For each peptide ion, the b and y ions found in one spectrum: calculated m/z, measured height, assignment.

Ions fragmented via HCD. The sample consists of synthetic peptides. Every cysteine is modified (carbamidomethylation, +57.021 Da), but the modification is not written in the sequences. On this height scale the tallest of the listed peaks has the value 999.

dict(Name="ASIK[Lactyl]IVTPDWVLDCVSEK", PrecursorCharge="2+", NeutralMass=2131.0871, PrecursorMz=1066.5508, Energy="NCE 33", peakList=[(147.113, 877, "y1"), (159.076, 277, "b2"), (272.160, 420, "b3"), (276.155, 282, "y2"), (363.187, 451, "y3"), (472.277, 999, "b4"), (585.361, 423, "b5")])

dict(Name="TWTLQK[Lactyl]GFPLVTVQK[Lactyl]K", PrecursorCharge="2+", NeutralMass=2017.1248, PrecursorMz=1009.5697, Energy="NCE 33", peakList=[(147.113, 455, "y1"), (288.134, 999, "b2"), (347.229, 492, "y2"), (389.182, 596, "b3"), (475.287, 389, "y3"), (502.266, 238, "b4"), (574.356, 428, "y4"), (675.404, 690, "y5"), (774.472, 404, "y6"), (984.609, 904, "y8"), (1188.699, 679, "y10"), (1388.815, 252, "y11")])

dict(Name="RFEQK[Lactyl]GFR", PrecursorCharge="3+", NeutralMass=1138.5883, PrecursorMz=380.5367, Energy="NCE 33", peakList=[(161.597, 7, "y2^2"), (175.119, 383, "y1"), (190.108, 6, "y3^2"), (290.166, 17, "y4^2"), (304.177, 233, "b2"), (322.187, 152, "y2"), (379.209, 999, "y3"), (433.219, 224, "b3"), (561.278, 289, "b4"), (579.325, 199, "y4"), (707.383, 14, "y5")])

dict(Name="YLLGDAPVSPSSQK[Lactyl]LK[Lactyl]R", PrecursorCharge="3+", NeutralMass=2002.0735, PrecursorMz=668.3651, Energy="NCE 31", peakList=[(175.119, 999, "y1"), (277.155, 584, "b2"), (344.721, 43, "y4^2"), (375.235, 385, "y2"), (390.239, 57, "b3"), (408.751, 31, "y5^2"), (447.260, 16, "b4"), (488.319, 450, "y3"), (544.309, 390, "y8^2"), (562.287, 96, "b5"), (587.825, 119, "y9^2"), (633.324, 266, "b6"), (685.886, 194, "y11^2"), (688.435, 267, "y4"), (721.404, 21, "y12^2"), (758.388, 5, "b14^2"), (816.494, 169, "y5"), (829.445, 20, "b8"), (903.526, 158, "y6"), (916.477, 69, "b9"), (990.558, 149, "y7"), (1087.611, 471, "y8"), (1100.562, 40, "b11"), (1174.643, 6, "y9"), (1273.711, 25, "y10"), (1370.764, 57, "y11")])

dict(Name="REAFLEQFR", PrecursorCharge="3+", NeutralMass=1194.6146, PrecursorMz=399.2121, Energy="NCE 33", peakList=[(175.119, 362, "y1"), (286.151, 134, "b2"), (322.187, 214, "y2"), (357.188, 485, "b3"), (450.246, 435, "y3"), (504.257, 999, "b4"), (579.289, 552, "y4"), (617.341, 200, "b5"), (692.373, 123, "y5"), (746.383, 50, "b6")])

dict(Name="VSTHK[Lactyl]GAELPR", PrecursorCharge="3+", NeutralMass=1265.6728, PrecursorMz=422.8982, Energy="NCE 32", peakList=[(136.589, 15, "y2^2"), (175.119, 656, "y1"), (187.108, 107, "b2"), (193.132, 33, "y3^2"), (272.172, 404, "y2"), (288.155, 20, "b3"), (313.169, 66, "b5^2"), (321.682, 2, "y6^2"), (385.256, 284, "y3"), (421.740, 38, "y7^2"), (425.214, 71, "b4"), (441.719, 12, "b8^2"), (490.270, 458, "y8^2"), (498.261, 82, "b9^2"), (514.298, 178, "y4"), (540.793, 210, "y9^2"), (584.309, 999, "y10^2"), (585.336, 347, "y5"), (642.357, 569, "y6"), (682.352, 56, "b6"), (753.389, 26, "b7"), (842.473, 284, "y7"), (882.432, 35, "b8"), (979.532, 49, "y8"), (995.516, 5, "b9")])

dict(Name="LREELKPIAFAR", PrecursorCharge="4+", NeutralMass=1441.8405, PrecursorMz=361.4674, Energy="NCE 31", peakList=[(135.600, 7, "b2^2"), (175.119, 469, "y1"), (197.116, 219, "y3^2"), (232.634, 6, "y4^2"), (246.156, 784, "y2"), (257.157, 34, "b6^3"), (264.642, 32, "b4^2"), (270.192, 46, "b2"), (305.864, 13, "y8^3"), (321.184, 31, "b5^2"), (327.203, 3, "b8^3"), (393.224, 999, "y3"), (399.235, 24, "b3"), (401.750, 18, "y7^2"), (433.758, 176, "b7^2"), (464.262, 238, "y4"), (490.300, 460, "b8^2"), (525.819, 249, "b9^2"), (528.278, 110, "b4"), (577.346, 30, "y5"), (641.362, 182, "b5"), (674.398, 55, "y6"), (769.457, 297, "b6")])

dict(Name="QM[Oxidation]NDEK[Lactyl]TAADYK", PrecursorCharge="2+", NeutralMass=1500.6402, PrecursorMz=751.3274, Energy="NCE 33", peakList=[(147.113, 334, "y1"), (276.101, 112, "b2"), (310.176, 999, "y2"), (390.144, 14, "b3"), (425.203, 305, "y3"), (468.192, 8, "b7^2"), (496.240, 342, "y4"), (499.245, 11, "y8^2"), (505.171, 14, "b4"), (567.277, 418, "y5"), (634.214, 36, "b5"), (668.325, 665, "y6"), (834.330, 16, "b6"), (868.441, 363, "y7"), (997.484, 231, "y8"), (1006.415, 10, "b8"), (1077.452, 24, "b9"), (1112.511, 162, "y9"), (1192.479, 27, "b10"), (1226.554, 346, "y10"), (1373.589, 25, "y11")])

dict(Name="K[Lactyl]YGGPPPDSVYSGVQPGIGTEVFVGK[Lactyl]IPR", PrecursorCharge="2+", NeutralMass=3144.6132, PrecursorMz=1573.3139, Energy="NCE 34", peakList=[(175.119, 208, "y1"), (272.172, 527, "y2"), (385.256, 159, "y3"), (575.282, 162, "b5"), (642.393, 290, "y5"), (741.462, 104, "y6"), (888.530, 145, "y7"), (1274.710, 385, "y11"), (1541.869, 999, "y14"), (1669.927, 219, "y15")])

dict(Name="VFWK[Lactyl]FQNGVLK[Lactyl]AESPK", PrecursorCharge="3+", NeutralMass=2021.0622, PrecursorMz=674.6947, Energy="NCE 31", peakList=[(147.113, 652, "y1"), (166.102, 40, "y3^2"), (244.166, 402, "y2"), (247.144, 84, "b2"), (266.142, 21, "y5^2"), (331.198, 595, "y3"), (366.200, 255, "y6^2"), (422.742, 177, "y7^2"), (433.223, 7, "b3"), (460.240, 225, "y4"), (472.277, 37, "y8^2"), (511.758, 61, "b7^2"), (531.277, 321, "y5"), (633.340, 241, "b4"), (731.393, 434, "y6"), (780.408, 117, "b5"), (795.430, 93, "y13^2"), (844.477, 999, "y7"), (888.470, 216, "y14^2"), (908.466, 9, "b6"), (1022.509, 17, "b7"), (1079.531, 22, "b8"), (1114.610, 162, "y10"), (1178.599, 16, "b9"), (1691.879, 10, "b13")])

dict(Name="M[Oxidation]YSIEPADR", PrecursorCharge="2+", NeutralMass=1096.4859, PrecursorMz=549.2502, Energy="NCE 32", peakList=[(175.119, 486, "y1"), (229.622, 32, "y4^2"), (290.146, 27, "y2"), (311.106, 461, "b2"), (361.183, 39, "y3"), (398.138, 188, "b3"), (458.236, 948, "y4"), (511.222, 3, "b4"), (587.278, 336, "y5"), (640.265, 7, "b5"), (700.362, 472, "y6"), (787.394, 999, "y7"), (950.458, 168, "y8")])

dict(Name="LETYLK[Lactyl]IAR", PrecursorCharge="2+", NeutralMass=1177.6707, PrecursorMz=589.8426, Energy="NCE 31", peakList=[(175.119, 396, "y1"), (243.134, 663, "b2"), (246.156, 194, "y2"), (280.182, 23, "y4^2"), (336.724, 78, "y5^2"), (344.182, 155, "b3"), (359.240, 264, "y3"), (418.255, 63, "y6^2"), (467.268, 16, "b7^2"), (468.779, 25, "y7^2"), (507.245, 17, "b4"), (559.356, 434, "y4"), (620.329, 12, "b5"), (672.440, 542, "y5"), (820.445, 4, "b6"), (835.504, 345, "y6"), (933.529, 2, "b7"), (936.551, 999, "y7"), (1065.594, 222, "y8")])

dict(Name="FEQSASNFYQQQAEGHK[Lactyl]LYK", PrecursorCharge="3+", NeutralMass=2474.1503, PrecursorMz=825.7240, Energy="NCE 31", peakList=[(147.113, 322, "y1"), (277.118, 999, "b2"), (310.176, 381, "y2"), (380.721, 18, "y5^2"), (405.177, 364, "b3"), (409.232, 26, "y6^2"), (423.260, 282, "y3"), (473.753, 53, "y7^2"), (492.209, 116, "b4"), (563.246, 36, "b5"), (573.301, 121, "y9^2"), (623.376, 94, "y4"), (637.330, 87, "y10^2"), (701.360, 50, "y11^2"), (760.435, 155, "y5"), (764.321, 102, "b7"), (782.891, 269, "y12^2"), (817.457, 336, "y6"), (856.426, 308, "y13^2"), (911.389, 76, "b8"), (913.447, 180, "y14^2"), (946.499, 361, "y7"), (956.963, 536, "y15^2"), (992.482, 218, "y16^2"), (1017.536, 639, "y8"), (1035.998, 587, "y17^2"), (1074.453, 36, "b9"), (1083.498, 39, "b18^2"), (1100.027, 53, "y18^2"), (1145.595, 301, "y9"), (1164.548, 15, "y19^2"), (1165.030, 11, "b19^2"), (1202.511, 13, "b10"), (1273.654, 232, "y10"), (1401.712, 238, "y11"), (1564.775, 162, "y12"), (1912.919, 6, "y15")])

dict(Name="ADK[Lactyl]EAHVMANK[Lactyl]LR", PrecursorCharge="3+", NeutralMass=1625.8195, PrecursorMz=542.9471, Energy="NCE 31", peakList=[(175.119, 999, "y1"), (187.071, 189, "b2"), (288.203, 102, "y2"), (337.203, 21, "y5^2"), (362.667, 80, "b6^2"), (477.721, 93, "b8^2"), (488.319, 55, "y3"), (516.230, 67, "b4"), (520.787, 161, "y8^2"), (556.306, 18, "y9^2"), (587.267, 28, "b5"), (602.362, 165, "y4"), (620.827, 148, "y10^2"), (670.319, 12, "b11^2"), (673.399, 471, "y5"), (720.885, 645, "y11^2"), (724.326, 44, "b6"), (778.398, 206, "y12^2"), (804.440, 728, "y6"), (823.394, 116, "b7"), (903.508, 150, "y7"), (954.435, 46, "b8"), (1040.567, 40, "y8"), (1111.604, 12, "y9"), (1139.515, 6, "b10")])